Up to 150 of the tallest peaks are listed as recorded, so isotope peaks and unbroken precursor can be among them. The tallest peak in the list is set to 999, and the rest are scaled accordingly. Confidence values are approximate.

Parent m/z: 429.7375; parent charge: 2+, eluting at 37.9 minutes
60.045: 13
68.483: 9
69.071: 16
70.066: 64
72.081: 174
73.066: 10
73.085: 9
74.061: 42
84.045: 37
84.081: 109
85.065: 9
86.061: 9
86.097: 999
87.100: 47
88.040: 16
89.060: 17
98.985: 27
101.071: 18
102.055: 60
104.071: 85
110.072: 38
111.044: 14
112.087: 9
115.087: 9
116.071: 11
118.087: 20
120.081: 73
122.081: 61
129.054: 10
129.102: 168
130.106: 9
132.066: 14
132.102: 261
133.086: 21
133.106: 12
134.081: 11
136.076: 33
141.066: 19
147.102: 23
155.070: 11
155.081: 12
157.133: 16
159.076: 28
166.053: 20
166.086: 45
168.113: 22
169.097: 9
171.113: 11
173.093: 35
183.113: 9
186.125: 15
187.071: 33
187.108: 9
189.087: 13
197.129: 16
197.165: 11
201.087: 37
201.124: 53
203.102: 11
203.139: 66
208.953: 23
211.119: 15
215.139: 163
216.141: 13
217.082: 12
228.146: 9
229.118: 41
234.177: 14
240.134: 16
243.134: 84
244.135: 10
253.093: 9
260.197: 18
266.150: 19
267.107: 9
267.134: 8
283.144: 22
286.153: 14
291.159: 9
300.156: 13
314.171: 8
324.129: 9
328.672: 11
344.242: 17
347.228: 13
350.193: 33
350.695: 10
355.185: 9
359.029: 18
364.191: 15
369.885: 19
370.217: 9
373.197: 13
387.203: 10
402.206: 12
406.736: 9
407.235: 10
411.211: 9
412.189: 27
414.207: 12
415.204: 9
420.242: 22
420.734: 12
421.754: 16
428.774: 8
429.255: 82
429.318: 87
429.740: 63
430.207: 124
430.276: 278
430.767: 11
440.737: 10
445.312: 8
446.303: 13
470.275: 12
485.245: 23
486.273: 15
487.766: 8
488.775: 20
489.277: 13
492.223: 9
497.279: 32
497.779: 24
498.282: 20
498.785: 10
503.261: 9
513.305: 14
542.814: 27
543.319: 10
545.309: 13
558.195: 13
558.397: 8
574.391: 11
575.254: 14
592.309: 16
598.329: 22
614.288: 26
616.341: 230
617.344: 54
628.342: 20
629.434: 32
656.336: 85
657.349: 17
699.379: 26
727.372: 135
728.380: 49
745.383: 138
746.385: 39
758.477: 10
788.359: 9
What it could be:
1. LEARGEAL: confident
Elemental formula: C36H63N11O13
Calculated mass: 857.4607 Da
Matched intensity: 49%
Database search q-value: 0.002
Measured neutral mass: 857.460 Da
Fragment ions:
ion	m/z
imm. E-H2O	84.045
imm. L/I	86.097
imm. L/I 13C	87.100
imm. E	102.055
imm. R-NH3	112.087
y1	132.102
y1 13C	133.106
int GE-CO	159.076
int EA-CO	173.093
int GE	187.071
int EA	201.087
y2	203.139
a2	215.139
a2 13C	216.141
int AR	228.146
b2	243.134
b2 13C	244.135
b3	314.171
b6 2+	328.672
b7-H2O 2+	355.185
b7 2+	364.191
y7 2+	373.197
int EARG	414.207
precursor-H2O 2+	420.734
precursor 2+	429.740
b4	470.275
y5	545.309
y6-H2O	598.329
y6	616.341
y6 13C	617.344
a6	628.342
b6	656.336
a7	699.379
b7	727.372
b7 13C	728.380
y7	745.383
y7 13C	746.385

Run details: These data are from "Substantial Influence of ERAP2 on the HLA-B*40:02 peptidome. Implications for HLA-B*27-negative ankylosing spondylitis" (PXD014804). Species of origin: Homo sapiens. Recorded for this sample: strain: HMy2.C1R transfected with HLA-B*40:02; material: B lymphoblastoid cells; extract: HLA class I-bound peptides (W6/32 immunoaffinity, acid elution). The peptides under study were measured in the absence of a protease digestion step. Note that the data were acquired on Q Exactive with HCD fragmentation.